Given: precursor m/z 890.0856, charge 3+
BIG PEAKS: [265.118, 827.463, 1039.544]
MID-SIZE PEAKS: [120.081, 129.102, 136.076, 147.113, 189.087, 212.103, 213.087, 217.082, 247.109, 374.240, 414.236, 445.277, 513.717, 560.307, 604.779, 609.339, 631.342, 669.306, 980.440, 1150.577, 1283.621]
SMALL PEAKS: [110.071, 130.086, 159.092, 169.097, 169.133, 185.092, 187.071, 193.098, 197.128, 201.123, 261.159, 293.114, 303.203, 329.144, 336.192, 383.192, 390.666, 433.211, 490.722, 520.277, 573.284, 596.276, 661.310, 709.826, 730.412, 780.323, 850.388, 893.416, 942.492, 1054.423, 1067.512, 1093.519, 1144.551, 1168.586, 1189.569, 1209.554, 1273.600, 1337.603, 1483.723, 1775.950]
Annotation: immonium H (110.07), immonium F (120.08), y1-H2O (129.10), y1-NH3 (130.09), immonium Y (136.08), y1 (147.11), internal-PV-CO (169.13), internal-PD-CO (185.09), internal-AD (187.07), internal-PV (197.13), internal-LS (201.12), internal-PN (212.10), internal-PD (213.09), a2 (265.12), b2 (293.11), y3 (303.20), internal-ADAA (329.14), y4 (374.24), internal-DPVA (383.19), y9^2+ (414.24), y5 (445.28), y11^2+ (520.28), y6 (560.31), y7 (631.34), y8 (730.41), internal-PNFHM[Oxidation]H (780.32), y9 (827.46), y10 (942.49), y11 (1039.54), b8-H2O (1054.42), y12-H2O (1150.58), y12 (1168.59), y13 (1283.62), y15 (1483.72)
Putative peptide: EYPNFHM[Oxidation]HLSLDQ[Deamidated]PDPVADAAGVK 85%
PTMs: oxidation on M7 and deamidation on Q13
Molecular formula: C118H174N30O39S
Mass error: +2.8 ppm
Bonds covered: 14 of 23
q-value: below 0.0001
Measured neutral mass: 2667.235 Da

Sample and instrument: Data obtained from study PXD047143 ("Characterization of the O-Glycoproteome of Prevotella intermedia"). The sample was prepared from Prevotella intermedia ATCC 25611 = DSM 20706. Recorded for this sample: strain: ATCC 25611. The protein sample was treated with trypsin for digestion. The spectra were recorded on Orbitrap Fusion Lumos.